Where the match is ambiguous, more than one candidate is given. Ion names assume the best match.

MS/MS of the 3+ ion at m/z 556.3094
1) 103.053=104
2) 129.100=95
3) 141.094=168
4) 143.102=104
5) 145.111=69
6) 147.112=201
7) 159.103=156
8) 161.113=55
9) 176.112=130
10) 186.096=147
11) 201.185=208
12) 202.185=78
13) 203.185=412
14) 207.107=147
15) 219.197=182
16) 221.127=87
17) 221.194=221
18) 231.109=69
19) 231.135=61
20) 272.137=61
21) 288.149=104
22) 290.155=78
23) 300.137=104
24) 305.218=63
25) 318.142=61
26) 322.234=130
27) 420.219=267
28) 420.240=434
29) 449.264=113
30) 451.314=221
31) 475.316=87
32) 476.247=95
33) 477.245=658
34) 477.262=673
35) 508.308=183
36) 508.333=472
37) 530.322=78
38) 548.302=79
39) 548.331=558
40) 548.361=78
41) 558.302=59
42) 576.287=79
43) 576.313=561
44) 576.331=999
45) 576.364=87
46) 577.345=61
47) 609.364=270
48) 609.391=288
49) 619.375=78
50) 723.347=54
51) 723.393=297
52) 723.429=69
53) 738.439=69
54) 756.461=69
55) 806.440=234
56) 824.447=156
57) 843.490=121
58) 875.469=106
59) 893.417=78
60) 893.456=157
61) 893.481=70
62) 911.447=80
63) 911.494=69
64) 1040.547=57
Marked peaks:
451.31: y1 +K[+304.2054]
508.33: y2 +G
609.39: y3 +T
756.46: y4 +F
843.49: y5 +S
420.24: b1 +[+304.2054]-D
477.26: b2 +G
576.33: b3 +V
723.39: b4 +F
824.45: b5 +T
911.49: b6 +S
738.44: y4-18
806.44: b5-18
893.46: b6-18
1040.55: b7-18
449.26: a2
548.33: a3
305.22: intact tag
Leading candidate: [+304.2054]-DGVFTSFTGK[+304.2054]
Confidence: 99%
Elemental formula: C62[13C]14H119N17[15N]2O22
Source protein: TldD-like protein (TEU_09320, A0A097QVK9)
Position in protein: 36-45
Taxon: Thermococcus eurythermalis
Measured neutral mass: 1665.906 Da
Order not fixed by the main ion series: none

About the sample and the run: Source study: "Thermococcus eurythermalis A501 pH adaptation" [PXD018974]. Derived from Thermococcus eurythermalis. Conditions of this sample: strain: A501; material: cells; medium: Thermococcales rich medium; time: mid-exponential phase; mixed conditions: pH 4, pH 7 (control), pH 9; genome: CP008887-CP008888. Cleavage enzyme: trypsin. The spectra were recorded on TripleTOF 5600.